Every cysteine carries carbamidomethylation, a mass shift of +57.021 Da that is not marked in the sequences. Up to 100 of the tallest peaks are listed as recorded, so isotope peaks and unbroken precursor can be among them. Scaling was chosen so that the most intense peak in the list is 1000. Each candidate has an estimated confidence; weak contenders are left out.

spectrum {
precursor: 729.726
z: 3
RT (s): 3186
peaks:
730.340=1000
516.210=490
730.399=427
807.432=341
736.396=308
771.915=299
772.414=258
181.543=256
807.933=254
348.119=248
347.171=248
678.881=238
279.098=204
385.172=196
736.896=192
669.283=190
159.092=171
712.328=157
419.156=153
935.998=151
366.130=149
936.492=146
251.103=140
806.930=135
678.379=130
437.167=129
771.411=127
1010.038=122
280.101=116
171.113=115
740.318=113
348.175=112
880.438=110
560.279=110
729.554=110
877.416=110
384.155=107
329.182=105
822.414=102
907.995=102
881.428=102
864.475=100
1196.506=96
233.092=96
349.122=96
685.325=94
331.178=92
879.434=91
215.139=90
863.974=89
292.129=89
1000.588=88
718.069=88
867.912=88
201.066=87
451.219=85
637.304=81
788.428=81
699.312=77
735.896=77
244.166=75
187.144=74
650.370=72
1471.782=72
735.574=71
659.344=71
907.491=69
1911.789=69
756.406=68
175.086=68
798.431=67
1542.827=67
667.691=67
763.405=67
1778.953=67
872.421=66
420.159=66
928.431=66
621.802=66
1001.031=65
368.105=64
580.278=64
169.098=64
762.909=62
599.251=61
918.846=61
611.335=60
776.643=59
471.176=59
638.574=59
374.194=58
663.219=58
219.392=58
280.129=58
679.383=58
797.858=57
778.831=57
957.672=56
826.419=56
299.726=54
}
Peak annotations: 171.113 b2 | 244.166 y2 | 650.370 y12^2+ | 678.881 y13^2+ | 679.383 y13^2+ iso1 | 735.896 y14^2+ | 762.909 y15-17^2+ | 763.405 y15-17^2+ iso1 | 771.411 y15^2+ | 788.428 y7 | 798.431 y16-17^2+ | 806.930 y16^2+ | 1000.588 y9
Putative IDs:
1. VAFGSLAANGPTTLVDKVSN[+0.9840]PK [possible, 45%]
2. VAFGSLAAN[+0.9840]GPTTLVDKVSNPK [unlikely, 25%]
3. other [unlikely, 30%]
The site of the modification is ambiguous.
Observed mass: 2186.156 Da

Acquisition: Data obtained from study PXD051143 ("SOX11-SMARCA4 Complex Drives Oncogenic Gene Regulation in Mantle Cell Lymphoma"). The sample derives from Homo sapiens. The sample: strain: JVM2; material: nuclear protein extract; genotype: BioID2-SOX11 fusion; treatment: doxycycline 0.1 ug/mL and biotin 50 uM; time: 24 h; extract: streptavidin pull-down of biotinylated proteins. Proteolytic enzyme: trypsin. These are HCD spectra acquired on Orbitrap Fusion Lumos.